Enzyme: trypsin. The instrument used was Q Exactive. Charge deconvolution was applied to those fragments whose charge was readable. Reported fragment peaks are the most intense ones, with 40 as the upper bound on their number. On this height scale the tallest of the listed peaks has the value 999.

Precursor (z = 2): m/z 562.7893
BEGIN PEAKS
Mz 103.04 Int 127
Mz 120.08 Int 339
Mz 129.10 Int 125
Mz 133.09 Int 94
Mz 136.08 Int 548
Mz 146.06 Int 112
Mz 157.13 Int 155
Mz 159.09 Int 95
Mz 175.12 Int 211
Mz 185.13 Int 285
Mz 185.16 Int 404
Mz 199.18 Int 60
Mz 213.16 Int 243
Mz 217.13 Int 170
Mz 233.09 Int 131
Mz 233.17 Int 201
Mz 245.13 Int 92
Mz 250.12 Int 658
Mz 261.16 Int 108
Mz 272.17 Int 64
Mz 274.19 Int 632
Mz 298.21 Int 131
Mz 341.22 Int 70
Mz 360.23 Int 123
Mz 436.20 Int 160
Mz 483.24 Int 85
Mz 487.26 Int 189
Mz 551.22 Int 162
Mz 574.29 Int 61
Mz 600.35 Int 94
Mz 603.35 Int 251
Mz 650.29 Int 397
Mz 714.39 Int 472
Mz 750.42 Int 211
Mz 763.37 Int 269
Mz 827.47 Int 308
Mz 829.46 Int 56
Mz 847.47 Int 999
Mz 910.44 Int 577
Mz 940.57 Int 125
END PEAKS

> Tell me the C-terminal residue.
R, that is, arginine.

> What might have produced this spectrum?
NYPFTIDVR, high

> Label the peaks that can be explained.
- imm. F, 120.08
- imm. Y, 136.08
- y(1), 175.12
- internal PF-CO, 217.13
- internal PF, 245.13
- a(2), 250.12
- y(2), 274.19
- internal PFTID, 574.29
- y(5), 603.35
- y(6), 750.42
- y(7)-H2O, 829.46
- y(7), 847.47

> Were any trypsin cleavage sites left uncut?
Zero.